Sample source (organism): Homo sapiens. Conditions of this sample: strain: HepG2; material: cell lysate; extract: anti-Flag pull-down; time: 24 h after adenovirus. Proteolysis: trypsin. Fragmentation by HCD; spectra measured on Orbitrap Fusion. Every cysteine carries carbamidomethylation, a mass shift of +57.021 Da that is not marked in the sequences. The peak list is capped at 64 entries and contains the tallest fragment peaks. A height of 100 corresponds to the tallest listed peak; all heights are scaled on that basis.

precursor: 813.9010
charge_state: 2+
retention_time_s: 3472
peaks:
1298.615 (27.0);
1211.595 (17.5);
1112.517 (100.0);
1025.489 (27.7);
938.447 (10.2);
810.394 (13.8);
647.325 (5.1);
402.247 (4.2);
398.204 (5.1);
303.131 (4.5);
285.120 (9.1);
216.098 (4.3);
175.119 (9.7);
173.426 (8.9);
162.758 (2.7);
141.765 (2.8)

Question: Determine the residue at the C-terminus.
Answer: Residue: arginine (R).

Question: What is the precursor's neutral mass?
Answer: The value is 1625.787 Da, the product of (m/z − 1.00728) and 2.

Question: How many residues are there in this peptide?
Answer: Number of residues: 15.

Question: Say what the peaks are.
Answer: 175.119: y1 +R, 402.247: y4 +AGV, 647.325: y6 +NM, 810.394: y7 +Y, 938.447: y8 +Q, 1025.489: y9 +S, 1112.517: y10 +S, 1211.595: y11 +V, 1298.615: y12 +S, 398.204: b4-H2O, 216.098: int. SQ, 285.120: int. SQS-H2O, 303.131: int. SQS

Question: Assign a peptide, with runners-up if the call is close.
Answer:
* LSQSVSSQYNMAGVR: 99%

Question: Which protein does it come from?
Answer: Methylosome subunit pICln (CLNS1A, P54105), residues 192 to 206.

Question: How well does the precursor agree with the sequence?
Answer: The m/z calculates to 813.8989, so the error is +2.6 ppm.